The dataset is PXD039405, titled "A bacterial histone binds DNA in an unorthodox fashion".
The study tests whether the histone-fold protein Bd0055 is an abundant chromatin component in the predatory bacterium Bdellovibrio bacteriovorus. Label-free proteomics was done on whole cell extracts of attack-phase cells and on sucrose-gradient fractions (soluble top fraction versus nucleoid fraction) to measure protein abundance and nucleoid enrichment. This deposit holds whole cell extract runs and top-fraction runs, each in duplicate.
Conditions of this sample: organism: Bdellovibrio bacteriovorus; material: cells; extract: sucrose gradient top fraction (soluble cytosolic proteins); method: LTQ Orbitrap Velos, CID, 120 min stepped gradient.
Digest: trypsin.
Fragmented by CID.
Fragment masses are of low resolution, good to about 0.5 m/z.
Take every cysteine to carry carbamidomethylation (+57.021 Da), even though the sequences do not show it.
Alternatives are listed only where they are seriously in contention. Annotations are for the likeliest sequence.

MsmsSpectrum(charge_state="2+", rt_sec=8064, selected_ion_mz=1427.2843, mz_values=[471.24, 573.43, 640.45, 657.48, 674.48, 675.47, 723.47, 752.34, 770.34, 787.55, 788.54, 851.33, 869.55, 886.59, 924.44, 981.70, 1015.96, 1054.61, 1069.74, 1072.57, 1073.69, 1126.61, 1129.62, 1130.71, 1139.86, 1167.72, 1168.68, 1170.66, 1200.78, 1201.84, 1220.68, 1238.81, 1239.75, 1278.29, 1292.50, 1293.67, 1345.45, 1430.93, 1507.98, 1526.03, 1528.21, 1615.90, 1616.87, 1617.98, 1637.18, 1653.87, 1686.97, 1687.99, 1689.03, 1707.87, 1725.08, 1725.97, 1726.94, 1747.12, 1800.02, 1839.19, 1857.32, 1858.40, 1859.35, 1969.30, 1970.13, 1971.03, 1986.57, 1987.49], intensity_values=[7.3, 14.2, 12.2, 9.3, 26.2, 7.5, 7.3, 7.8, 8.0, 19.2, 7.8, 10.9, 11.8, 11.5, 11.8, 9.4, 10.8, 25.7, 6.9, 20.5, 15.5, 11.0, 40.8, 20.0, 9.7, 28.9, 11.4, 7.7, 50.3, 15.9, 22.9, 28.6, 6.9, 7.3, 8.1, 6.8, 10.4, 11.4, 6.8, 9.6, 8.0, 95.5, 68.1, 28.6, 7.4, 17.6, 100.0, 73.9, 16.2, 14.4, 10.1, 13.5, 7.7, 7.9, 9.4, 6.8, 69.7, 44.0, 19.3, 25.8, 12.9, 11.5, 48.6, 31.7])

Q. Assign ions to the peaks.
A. y5 573.43 | y6 +T 674.48 | y7 +L 787.55 | y8 +V 886.59 | y10 +GE 1072.57 | y11 +G 1129.62 | y12 +A 1200.78 | y15 +WTQ 1615.90 | y16 +A 1686.97 | y17 +L 1800.02 | y18 +G 1857.32 | b8 770.34 | b9 +V 869.55 | b11 +QG 1054.61 | b12 +L 1167.72 | b13 +A 1238.81 | b16 +WTQ 1653.87 | b17 +A 1725.08 | y6-NH3 657.48 | b8-H2O 752.34 | b13-H2O 1220.68 | b15-H2O 1507.98 | b17-NH3 1707.87 | y6 13C 675.47 | y7 13C 788.54 | y10 13C 1073.69 | y11 13C 1130.71 | b12 13C 1168.68 | y12 13C 1201.84 | b13 13C 1239.75 | y15 13C 1616.87 | y16 13C 1687.99 | y18 13C 1858.40

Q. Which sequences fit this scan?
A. IADSQVGVVQGLAWTQAGGEVLTIEALK
Probability: 90%

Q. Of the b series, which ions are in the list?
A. b8, b9, b11, b12, b13, b16 and b17.

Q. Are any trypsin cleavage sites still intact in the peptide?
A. No.

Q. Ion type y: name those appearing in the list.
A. y5, y6, y7, y8, y10, y11, y12, y15, y16, y17 and y18.

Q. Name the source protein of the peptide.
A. Lon protease 2 (lon2, Q6MGP8, Bdellovibrio bacteriovorus), residues 595 to 622.